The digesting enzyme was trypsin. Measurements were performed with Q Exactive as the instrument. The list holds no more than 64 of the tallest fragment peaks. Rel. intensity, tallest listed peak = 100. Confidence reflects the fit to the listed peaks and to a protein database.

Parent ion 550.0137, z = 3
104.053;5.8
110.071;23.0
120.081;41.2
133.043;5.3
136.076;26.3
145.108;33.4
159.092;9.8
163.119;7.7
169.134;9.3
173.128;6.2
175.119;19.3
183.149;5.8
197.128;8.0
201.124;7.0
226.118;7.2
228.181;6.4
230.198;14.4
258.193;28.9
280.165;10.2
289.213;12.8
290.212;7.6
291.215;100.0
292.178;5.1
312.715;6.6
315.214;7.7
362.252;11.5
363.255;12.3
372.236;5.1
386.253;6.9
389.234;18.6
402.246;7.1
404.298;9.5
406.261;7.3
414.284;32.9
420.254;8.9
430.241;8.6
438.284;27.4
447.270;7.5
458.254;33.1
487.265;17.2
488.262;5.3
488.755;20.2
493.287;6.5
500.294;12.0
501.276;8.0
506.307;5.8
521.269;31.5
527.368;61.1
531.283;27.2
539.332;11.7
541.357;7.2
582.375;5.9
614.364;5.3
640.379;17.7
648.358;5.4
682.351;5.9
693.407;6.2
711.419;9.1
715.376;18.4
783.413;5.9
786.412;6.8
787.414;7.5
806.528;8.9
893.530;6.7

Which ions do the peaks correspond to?
291.215,y1
438.284,y2
539.332,y3
640.379,y4
711.419,y5
315.214,b2
414.284,b3
527.368,b4
693.407,y5-H2O
893.530,y7-H2O
447.270,y7-H2O(2+)
806.528,b7-H2O
120.081,imm F
145.108,intact tag

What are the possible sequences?
- (itraq4)-AVVLPISLATTFK(itraq4)	almost certain, 99%

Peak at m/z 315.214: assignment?
m/z 315.214 represents b2, namely the first 2 residues (AV), charge 1+.

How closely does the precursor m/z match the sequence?
The calculated m/z equals 550.0144; accordingly, the error equals -1.3 ppm.

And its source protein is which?
Cystathionine gamma-lyase (Cth, Q8VCN5), residues 35 to 47.

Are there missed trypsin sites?
None.